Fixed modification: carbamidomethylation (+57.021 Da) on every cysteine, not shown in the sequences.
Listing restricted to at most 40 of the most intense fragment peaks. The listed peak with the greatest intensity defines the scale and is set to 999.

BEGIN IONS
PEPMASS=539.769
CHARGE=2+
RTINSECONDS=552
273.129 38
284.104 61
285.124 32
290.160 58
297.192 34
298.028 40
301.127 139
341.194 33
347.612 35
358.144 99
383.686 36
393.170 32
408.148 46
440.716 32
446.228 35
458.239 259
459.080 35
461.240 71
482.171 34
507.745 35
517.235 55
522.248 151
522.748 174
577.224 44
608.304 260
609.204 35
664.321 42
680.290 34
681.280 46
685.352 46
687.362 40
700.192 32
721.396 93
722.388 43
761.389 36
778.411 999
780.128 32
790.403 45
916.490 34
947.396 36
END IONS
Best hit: YHGIFQASR, probability 99%
Modifications: none; Calculated monoisotopic mass: 1077.5356 Da; Bonds covered: 5 of 8; Residues the ladder does not order: Q6-R9
Assigned peaks:
mz,ion
778.41,y7
608.30,y5
458.24,y8^2
301.13,b2
358.14,b3
721.40,y6
461.24,y4
273.13,a2
761.39,y7-NH3

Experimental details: The sample: organism: Macaca fascicularis; material: sperm. The proteins were cleaved with trypsin. Mass spectrometer used: timsTOF Pro.